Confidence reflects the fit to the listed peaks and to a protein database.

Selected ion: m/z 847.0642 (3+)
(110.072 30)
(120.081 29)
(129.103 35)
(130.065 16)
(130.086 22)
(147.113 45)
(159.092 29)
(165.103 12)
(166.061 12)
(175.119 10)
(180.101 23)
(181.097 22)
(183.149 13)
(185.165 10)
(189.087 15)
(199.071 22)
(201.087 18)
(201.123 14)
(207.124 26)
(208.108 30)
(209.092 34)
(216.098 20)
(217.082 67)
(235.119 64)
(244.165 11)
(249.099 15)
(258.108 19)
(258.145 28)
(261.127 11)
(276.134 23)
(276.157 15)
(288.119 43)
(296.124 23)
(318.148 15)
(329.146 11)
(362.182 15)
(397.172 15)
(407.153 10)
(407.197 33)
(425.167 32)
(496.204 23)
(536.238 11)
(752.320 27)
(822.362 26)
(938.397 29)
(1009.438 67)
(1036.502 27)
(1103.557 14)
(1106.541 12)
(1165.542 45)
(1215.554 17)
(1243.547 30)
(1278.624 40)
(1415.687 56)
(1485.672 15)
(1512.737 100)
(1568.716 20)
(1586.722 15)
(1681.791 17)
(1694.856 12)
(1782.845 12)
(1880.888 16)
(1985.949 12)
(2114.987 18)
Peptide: QPSEAEQWAPHLETLTNAEMEK
Match confidence: probable
Monoisotopic mass: 2538.1697 Da | Explained intensity: 76% | Precursor neutral mass: 2538.171 Da
Annotated peaks: imm. H = 110.07, y1-H2O+ = 129.10, y1-NH3+ = 130.09, y1+ = 147.11, imm. W = 159.09, SE-CO internal = 189.09, SE-H2O internal = 199.07, EA internal = 201.09, PH-CO internal = 207.12, b2-H2O+ = 208.11, b2-NH3+ = 209.09, TN internal = 216.10, SE internal = 217.08, PH internal = 235.12, EQ internal = 258.11, y2-H2O+ = 258.15, y2+ = 276.16, SEA internal = 288.12, b3-NH3+ = 296.12, AEQ internal = 329.15, y3+ = 407.20, b4-NH3+ = 425.17, b5-NH3+ = 496.20, y4+ = 536.24, b7-H2O+ = 752.32, y7+ = 822.36, b8-H2O+ = 938.40, b9-H2O+ = 1009.44, y9+ = 1036.50, y10+ = 1165.54, b11-H2O+ = 1243.55, y11+ = 1278.62, y12+ = 1415.69, b13-H2O+ = 1485.67, y13+ = 1512.74, b14-H2O+ = 1586.72, y16-NH3+ = 1880.89, b18-H2O+ = 1985.95, b19-H2O+ = 2114.99

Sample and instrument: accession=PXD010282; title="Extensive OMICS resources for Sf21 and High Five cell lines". Species in the dataset: Spodoptera frugiperda and Trichoplusia ni. Sample details: strain: Sf21; material: cells; extract: tryptic peptides, high pH reversed-phase prefractionated; method: MaxQuant Andromeda peak list, HCD FTMS. Digestion protease: trypsin. Fragment m/z values are singly charged equivalents where a charge could be assigned, and as recorded otherwise.